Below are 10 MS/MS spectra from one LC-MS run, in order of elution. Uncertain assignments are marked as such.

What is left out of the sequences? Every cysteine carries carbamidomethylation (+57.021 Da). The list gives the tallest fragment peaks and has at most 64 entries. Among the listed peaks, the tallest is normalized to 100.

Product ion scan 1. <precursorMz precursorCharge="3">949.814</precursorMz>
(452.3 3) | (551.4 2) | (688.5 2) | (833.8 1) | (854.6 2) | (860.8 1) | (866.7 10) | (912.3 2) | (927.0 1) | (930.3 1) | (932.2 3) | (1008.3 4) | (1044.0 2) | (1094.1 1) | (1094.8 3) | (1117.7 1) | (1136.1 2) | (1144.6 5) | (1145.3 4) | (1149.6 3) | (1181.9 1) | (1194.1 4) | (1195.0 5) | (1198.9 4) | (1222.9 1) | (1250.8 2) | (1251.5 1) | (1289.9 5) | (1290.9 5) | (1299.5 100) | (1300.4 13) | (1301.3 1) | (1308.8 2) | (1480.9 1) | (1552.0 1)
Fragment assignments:
452.3  y4
688.5  y6 +HV
1289.9  y12
1552.0  y14 +FD
1008.3  y18^2
1144.6  y21^2 +TTA
1194.1  y22^2 +V
1250.8  y23^2 +L
1299.5  y24^2 +P
1198.9  b22^2
Possible sequences:
#1 LHPLVTTAYNADFDGDQMAVHVPLSK[Label:13C(6)15N(2)] 99%
Formula: C121[13C]6H195N31[15N]2O39S
Theoretical neutral mass: 2846.4153 Da
Matched intensity: 65%
Backbone bonds with an ion: 9 of 25

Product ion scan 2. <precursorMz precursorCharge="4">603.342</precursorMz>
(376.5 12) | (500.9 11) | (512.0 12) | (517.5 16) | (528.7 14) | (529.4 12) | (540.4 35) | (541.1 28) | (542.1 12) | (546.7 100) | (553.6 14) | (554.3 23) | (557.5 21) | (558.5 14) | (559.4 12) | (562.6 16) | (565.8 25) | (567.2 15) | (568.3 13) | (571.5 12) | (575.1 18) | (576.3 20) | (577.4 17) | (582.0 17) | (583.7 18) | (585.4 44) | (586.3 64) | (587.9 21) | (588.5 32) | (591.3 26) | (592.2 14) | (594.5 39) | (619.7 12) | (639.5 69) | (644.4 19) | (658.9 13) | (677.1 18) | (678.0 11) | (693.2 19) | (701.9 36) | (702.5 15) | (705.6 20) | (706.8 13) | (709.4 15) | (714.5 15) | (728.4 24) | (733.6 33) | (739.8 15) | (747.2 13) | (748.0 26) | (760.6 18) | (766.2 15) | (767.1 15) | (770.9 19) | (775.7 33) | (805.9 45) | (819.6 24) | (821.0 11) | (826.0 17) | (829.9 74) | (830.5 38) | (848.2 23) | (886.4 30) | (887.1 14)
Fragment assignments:
540.4  y5
639.5  y6 +V
587.9  y11^2
701.9  y13^2 +DI
775.7  y14^2 +F
826.0  y15^2 +T
829.9  b15^2
644.4  y12^2 or b6-NH3
Possible sequences:
#1 GK[Label:13C(6)15N(2)]PQIEVTFDIDK[Label:13C(6)15N(2)]NGIVNVTAK[Label:13C(6)15N(2)] 85%
Formula: C88[13C]18H176N22[15N]6O34
Theoretical neutral mass: 2409.3330 Da
Matched intensity: 20%
Backbone bonds with an ion: 7 of 21

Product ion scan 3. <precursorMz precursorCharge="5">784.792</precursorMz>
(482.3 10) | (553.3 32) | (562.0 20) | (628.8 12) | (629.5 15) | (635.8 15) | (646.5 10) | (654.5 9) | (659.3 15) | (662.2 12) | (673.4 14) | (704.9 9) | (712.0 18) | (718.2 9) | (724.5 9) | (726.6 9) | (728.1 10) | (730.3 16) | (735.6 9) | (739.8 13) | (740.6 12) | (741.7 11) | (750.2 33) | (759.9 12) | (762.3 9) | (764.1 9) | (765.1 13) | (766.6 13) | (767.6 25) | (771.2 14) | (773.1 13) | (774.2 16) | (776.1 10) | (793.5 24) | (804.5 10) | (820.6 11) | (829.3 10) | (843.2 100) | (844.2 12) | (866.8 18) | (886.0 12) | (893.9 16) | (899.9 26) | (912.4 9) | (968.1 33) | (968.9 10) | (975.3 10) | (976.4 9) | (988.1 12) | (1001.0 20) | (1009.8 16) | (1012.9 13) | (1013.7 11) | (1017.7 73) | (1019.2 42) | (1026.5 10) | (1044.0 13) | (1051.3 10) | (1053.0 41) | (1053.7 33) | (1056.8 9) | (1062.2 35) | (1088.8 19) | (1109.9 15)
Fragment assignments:
1062.2  y18^2
843.2  b17^2
1044.0  b21^2
793.5  b16^2 or y13^2
Possible sequences:
#1 AK[Label:13C(6)15N(2)]NVADQIGATTHVGNVLSSDTFYNADPTFNDAWK[Label:13C(6)15N(2)]K[Label:13C(6)15N(2)] 85%
Formula: C154[13C]18H259N41[15N]6O57
Theoretical neutral mass: 3918.9239 Da
Matched intensity: 15%
Backbone bonds with an ion: 3 of 35

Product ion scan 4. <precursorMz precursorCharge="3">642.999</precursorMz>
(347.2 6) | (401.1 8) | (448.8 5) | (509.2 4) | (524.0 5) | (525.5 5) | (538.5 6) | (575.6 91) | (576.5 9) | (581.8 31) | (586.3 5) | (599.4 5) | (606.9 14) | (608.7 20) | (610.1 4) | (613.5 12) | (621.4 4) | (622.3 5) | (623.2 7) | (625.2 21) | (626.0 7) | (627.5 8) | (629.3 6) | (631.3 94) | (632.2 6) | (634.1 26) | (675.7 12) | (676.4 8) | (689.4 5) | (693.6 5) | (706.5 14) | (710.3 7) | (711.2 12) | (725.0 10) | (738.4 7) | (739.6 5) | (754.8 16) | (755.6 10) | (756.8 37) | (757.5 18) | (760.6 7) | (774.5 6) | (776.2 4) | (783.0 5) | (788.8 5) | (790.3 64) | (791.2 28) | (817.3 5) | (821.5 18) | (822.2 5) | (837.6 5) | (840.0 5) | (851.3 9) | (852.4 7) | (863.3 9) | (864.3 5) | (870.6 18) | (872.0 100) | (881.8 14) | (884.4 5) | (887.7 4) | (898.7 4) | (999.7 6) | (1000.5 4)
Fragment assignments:
689.4  y5
706.5  y12^2
756.8  y13^2 +T
821.5  y14^2 +E
581.8  y15^3 +T
631.3  b6
676.4  b13^2
725.0  b14-H2O^2
872.0  y15^2 or b16^2
632.2  b6 iso1
Possible sequences:
#1 ALTETDGDIDK[Label:13C(6)15N(2)]AIDYLR[Label:13C(6)15N(4)] 99%
Formula: C70[13C]12H133N15[15N]6O31
Theoretical neutral mass: 1925.9701 Da
Matched intensity: 35%
Backbone bonds with an ion: 7 of 16

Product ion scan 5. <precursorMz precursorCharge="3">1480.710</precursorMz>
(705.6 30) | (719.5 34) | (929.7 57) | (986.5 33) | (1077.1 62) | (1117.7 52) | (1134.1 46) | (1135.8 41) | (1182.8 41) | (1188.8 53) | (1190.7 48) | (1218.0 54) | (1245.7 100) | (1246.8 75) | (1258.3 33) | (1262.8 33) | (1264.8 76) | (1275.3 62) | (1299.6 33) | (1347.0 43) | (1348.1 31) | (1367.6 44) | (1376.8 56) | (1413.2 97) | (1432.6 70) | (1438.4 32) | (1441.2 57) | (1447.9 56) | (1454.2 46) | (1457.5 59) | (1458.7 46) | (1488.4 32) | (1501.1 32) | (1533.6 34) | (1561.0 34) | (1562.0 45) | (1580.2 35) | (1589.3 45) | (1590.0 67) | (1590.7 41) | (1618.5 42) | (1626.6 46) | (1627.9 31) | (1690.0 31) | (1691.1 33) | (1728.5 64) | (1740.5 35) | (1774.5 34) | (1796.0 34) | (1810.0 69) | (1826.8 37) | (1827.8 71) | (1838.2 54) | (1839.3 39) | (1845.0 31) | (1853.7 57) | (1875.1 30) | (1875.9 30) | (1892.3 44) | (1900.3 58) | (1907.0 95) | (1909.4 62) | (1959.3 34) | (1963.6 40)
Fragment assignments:
1188.8  y10
1245.7  y11 +G
1347.0  y12 +T
1447.9  y13 +T
1561.0  y14 +L
1690.0  y15 +E
1134.1  y20^2
1275.3  y23^2 +NPA
1590.0  y28^2
1838.2  y32^2
986.5  b8
1262.8  b10 +FE
1258.3  b21^2
1875.1  b15-NH3
1413.2  y25^2 or b36^3
1246.8  y11 iso1
1348.1  y12 iso1
1691.1  y15 iso1
1875.9  b15-NH3 iso1
Possible sequences:
#1 ELKEEHGYFEPQQFENPAN[Deamidated]PEVHELTTGPELLQQFEGK 30%
#2 ELKEEHGYFEPQQFENPANPEVHELTTGPELLQQFEGK via the M+1 peak 25%
#3 ELKEEHGYFEPQQFEN[Deamidated]PANPEVHELTTGPELLQQFEGK 10%

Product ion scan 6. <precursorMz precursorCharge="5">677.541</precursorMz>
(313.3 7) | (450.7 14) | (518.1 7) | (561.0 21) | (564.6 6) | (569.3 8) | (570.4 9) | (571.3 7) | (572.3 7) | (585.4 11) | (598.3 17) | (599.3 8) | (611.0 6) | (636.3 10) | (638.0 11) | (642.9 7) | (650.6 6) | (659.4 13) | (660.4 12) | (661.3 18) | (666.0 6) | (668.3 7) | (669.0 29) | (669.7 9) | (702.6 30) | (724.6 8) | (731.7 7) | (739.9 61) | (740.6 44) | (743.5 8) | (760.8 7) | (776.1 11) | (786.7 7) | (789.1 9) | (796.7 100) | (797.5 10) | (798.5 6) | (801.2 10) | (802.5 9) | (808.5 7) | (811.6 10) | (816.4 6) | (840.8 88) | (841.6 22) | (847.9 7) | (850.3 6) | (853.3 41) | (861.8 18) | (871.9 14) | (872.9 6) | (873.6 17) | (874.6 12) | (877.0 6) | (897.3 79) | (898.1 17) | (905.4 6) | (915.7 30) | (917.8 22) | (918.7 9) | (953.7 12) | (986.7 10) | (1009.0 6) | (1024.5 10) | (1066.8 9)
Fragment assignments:
811.6  y6
570.4  y9^2 +NTL
739.9  y12^2 +EPI
796.7  y13^2 +I
853.3  y14^2 +L
917.8  y15^2 +E
861.8  y21^3
802.5  b8
572.3  b11^2 +PED
638.0  b12^2 +M
702.6  b13^2 +E
776.1  b14^2 +F
840.8  b15^2 +E
897.3  b16^2 +L
953.7  b17^2 +I
1066.8  b19^2 +EP
1009.0  b18-H2O^2
661.3  y16^3 or a7
Possible sequences:
#1 SHHNVGGLPEDMEFELIEPINTLFK[Label:13C(6)15N(2)]DEVR[Label:13C(6)15N(4)] 90%
Formula: C137[13C]12H229N33[15N]6O48S
Theoretical neutral mass: 3382.6623 Da
Matched intensity: 51%
Backbone bonds with an ion: 11 of 28

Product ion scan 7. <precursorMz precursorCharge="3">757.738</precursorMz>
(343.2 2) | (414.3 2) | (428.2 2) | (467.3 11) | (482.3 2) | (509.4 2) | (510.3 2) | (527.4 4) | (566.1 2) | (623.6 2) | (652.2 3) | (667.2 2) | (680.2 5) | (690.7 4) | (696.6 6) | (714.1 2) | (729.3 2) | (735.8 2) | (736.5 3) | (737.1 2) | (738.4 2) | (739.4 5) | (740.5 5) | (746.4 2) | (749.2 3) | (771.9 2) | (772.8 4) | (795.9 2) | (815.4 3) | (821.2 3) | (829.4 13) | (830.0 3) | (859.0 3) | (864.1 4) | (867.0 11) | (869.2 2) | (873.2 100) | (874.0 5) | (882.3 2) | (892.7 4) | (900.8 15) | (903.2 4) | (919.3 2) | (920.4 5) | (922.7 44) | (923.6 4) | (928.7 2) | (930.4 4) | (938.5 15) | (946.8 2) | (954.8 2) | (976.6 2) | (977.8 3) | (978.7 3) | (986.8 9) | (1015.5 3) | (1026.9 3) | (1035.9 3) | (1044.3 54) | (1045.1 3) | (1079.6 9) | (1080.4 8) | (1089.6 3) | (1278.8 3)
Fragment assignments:
467.3  y4
566.1  y10^2
736.5  y13^2 +ILD
829.4  y15^2 +DA
873.2  y16^2 +S
922.7  y17^2 +V
986.8  y18^2 +Q
1079.6  y20^2 +AD
428.2  b4
527.4  b5 +V
903.2  b17^2
815.4  y7-H2O
1044.3  y19^2 or b20^2
Possible sequences:
#1 IADQVSDAILDAILK[Label:13C(6)15N(2)]DDPNAR[Label:13C(6)15N(4)] 99%
Formula: C84[13C]12H161N21[15N]6O35
Theoretical neutral mass: 2270.1873 Da
Matched intensity: 58%
Backbone bonds with an ion: 8 of 20

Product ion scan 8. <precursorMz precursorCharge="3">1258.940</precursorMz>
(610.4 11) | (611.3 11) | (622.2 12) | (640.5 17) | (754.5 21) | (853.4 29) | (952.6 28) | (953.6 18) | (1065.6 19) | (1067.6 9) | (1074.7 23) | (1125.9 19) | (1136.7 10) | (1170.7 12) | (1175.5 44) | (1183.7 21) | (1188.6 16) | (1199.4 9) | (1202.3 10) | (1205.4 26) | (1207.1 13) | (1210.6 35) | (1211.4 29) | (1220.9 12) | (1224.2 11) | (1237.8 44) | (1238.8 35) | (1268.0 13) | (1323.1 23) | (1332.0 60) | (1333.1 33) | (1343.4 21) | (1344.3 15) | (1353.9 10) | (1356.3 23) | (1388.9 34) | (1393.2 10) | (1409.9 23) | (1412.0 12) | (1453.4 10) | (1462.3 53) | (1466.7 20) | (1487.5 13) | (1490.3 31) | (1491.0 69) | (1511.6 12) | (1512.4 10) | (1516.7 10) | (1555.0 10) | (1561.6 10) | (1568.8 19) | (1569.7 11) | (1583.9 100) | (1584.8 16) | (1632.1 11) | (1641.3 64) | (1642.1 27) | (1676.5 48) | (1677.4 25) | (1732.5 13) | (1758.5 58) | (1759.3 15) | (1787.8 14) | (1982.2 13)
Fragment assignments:
640.5  y5
754.5  y6 +N
952.6  y8 +VV
1065.6  y9 +I
1136.7  y10 +A
1237.8  y11 +T
1409.9  y13 +GD
1175.5  y21^2
1210.6  y22^2 +A
1332.0  y24^2 +EI
1490.3  y27^2 +GFI
1555.0  y28^2 +E
1641.3  y30^2 +DG
1676.5  y31^2 +A
610.4  b5
1183.7  b21^2
1511.6  b28^2
1632.1  y30-H2O^2
853.4  y7 or b8
953.6  y8 iso1
1238.8  y11 iso1
Possible sequences:
#1 YPYADGEGFIEIATTR[Label:13C(6)15N(4)]PETMLGDTAIVVNPNDER[Label:13C(6)15N(4)] 90%
Formula: C152[13C]12H252N34[15N]8O57S
Theoretical neutral mass: 3773.7998 Da
Matched intensity: 39%
Backbone bonds with an ion: 15 of 33

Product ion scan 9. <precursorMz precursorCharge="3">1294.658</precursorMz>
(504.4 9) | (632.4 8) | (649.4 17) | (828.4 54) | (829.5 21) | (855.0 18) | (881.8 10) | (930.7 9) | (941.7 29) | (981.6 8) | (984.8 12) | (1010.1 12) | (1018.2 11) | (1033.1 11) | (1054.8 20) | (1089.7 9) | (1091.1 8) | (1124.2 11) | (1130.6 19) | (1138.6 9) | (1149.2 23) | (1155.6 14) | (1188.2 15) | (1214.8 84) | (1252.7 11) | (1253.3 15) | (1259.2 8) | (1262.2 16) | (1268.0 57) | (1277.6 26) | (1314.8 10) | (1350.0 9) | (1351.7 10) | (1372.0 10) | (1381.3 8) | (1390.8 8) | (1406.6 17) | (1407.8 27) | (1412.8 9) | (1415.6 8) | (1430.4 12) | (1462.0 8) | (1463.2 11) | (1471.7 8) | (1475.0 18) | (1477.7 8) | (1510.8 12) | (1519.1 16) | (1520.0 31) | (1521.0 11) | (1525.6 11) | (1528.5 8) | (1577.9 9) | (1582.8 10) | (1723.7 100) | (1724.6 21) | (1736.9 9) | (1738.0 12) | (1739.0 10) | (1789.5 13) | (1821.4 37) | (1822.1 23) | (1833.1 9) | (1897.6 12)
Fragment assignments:
504.4  y4
632.4  y6 +GA
828.4  y8 +PV
941.7  y9 +L
1054.8  y10 +I
1462.0  y13 +EFM
1736.9  y15 +FQ
1214.8  y22^2
1372.0  y26^2
1149.2  y32^3
1821.4  y34^2 +PV
981.6  b19^2
649.4  b6-NH3
829.5  y8 iso1
Possible sequences:
#1 QLPVPMM[Oxidation]NIVNGGSHSDAPIAFQEFMILPVGATTFK[Label:13C(6)15N(2)] 70%
#2 QLPVPM[Oxidation]MNIVNGGSHSDAPIAFQEFMILPVGATTFK[Label:13C(6)15N(2)] 20%
Too few site-determining ions to place the modification firmly.

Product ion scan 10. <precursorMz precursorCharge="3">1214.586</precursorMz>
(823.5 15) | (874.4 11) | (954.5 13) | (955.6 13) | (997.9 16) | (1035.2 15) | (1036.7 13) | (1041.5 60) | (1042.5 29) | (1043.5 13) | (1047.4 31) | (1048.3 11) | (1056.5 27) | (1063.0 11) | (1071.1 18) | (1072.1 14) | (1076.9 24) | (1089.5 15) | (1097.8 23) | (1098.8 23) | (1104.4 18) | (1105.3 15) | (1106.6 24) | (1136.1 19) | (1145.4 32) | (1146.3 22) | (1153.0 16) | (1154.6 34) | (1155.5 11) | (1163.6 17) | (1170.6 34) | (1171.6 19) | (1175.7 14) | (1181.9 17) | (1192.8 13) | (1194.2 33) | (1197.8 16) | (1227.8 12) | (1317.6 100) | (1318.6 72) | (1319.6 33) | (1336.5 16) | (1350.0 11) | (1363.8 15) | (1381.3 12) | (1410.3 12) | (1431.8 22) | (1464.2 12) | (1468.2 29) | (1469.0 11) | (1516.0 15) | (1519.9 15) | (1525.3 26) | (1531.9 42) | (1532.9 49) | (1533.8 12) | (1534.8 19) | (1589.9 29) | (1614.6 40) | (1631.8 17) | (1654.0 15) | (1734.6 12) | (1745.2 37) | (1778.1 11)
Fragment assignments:
823.5  y6
954.5  y7 +M
1041.5  y8 +S
1170.6  y9 +E
1317.6  y10 +F
1531.9  y12 +TI
1104.4  y18^2
1534.8  b15
1410.3  b26^2
1381.3  y24-H2O^2
1089.5  b11-NH3
1097.8  b21-H2O^2
1227.8  b23-H2O^2
1516.0  b28-H2O^2
1106.6  b11 or b21^2
1042.5  y8 iso1
1171.6  y9 iso1
1318.6  y10 iso1
1532.9  y12 iso1
Possible sequences:
#1 IK[Label:13C(6)15N(2)]NENANAATALTDVTTQFVTIFESMDNEYM[Oxidation]K[Label:13C(6)15N(2)] 75%
#2 IK[Label:13C(6)15N(2)]NENANAATALTDVTTQFVTIFESM[Oxidation]DNEYMK[Label:13C(6)15N(2)] 10%
Too few site-determining ions to place the modification firmly.

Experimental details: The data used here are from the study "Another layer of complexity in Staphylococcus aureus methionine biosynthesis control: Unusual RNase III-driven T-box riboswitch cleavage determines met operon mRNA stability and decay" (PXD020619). Derived from Staphylococcus aureus subsp. aureus str. Newman. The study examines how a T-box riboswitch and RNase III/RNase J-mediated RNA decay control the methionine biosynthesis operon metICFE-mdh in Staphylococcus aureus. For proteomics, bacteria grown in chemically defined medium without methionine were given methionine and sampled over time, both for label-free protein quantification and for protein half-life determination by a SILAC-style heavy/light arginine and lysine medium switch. The digest was prepared with trypsin. Fragmentation was carried out by CID. Expect fragment mass errors of up to 0.5 m/z.